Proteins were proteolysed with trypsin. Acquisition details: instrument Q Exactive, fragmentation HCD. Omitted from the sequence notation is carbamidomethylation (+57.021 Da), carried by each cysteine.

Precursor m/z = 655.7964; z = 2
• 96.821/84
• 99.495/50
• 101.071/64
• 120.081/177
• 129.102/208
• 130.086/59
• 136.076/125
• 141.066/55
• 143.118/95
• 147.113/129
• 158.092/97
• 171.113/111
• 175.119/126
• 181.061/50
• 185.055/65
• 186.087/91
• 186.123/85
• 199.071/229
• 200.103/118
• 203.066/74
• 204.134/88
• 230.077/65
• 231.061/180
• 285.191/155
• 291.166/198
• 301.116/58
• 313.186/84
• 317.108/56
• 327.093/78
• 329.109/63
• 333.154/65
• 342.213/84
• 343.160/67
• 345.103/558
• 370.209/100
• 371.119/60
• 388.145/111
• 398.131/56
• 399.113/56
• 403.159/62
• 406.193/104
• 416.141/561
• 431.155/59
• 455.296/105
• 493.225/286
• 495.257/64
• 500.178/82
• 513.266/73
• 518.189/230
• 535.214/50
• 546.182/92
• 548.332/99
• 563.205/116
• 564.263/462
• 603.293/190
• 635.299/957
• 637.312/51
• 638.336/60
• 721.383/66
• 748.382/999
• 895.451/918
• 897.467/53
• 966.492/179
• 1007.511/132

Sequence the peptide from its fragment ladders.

Precursor m/z 655.7964 at 2+ works out to 1309.578 Da neutral mass.

y series read C-terminus first; origin at water plus a proton (19.018):
y1 147.113: +128.095 = K
y2 204.134: +57.021 = G
y3 291.166: +87.032 = S
y4 406.193: +115.027 = D
y5 493.225: +87.032 = S
y6 564.263: +71.038 = A
y7 635.299: +71.036 = A
y8 748.382: +113.083 = L/I
y9 895.451: +147.069 = F
y10 966.492: +71.041 = A
Between the last y ion and the whole peptide (MH+): 344.09 = a stretch that the mass alone does not identify

b series from the N-terminal end, starting value H+ (1.007):
b2 231.061: +230.054 = possibly D + D
b3 345.103: +114.042 = N
b4 416.141: +71.038 = A
b5 563.205: +147.064 = F

Partial sequence: [230.054]NAFLAASDSGK. Mass does not tell L from I, so L stands for either.

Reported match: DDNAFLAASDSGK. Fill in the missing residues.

- DD: calculated 230.054, observed 230.054
Calculated mass 1309.579 Da; observed 1309.578 Da.

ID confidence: firm
Matched peaks:
- 120.08: imm(F)
- 129.10: y1-H2O+
- 130.09: y1-NH3+
- 147.11: y1+
- 158.09: int(NA-CO)
- 186.09: int(NA)
- 186.12: y2-H2O+
- 203.07: a2+
- 204.13: y2+
- 230.08: int(DN)
- 231.06: b2+
- 291.17: y3+
- 301.12: int(DNA)
- 317.11: a3+
- 327.09: b3-H2O+
- 333.15: int(NAF)
- 345.10: b3+
- 388.15: a4+
- 398.13: b4-H2O+
- 399.11: b4-NH3+
- 406.19: y4+
- 416.14: b4+
- 493.23: y5+
- 535.21: a5+
- 546.18: b5-NH3+
- 563.21: b5+
- 564.26: y6+
- 635.30: y7+
- 748.38: y8+
- 895.45: y9+
- 966.49: y10+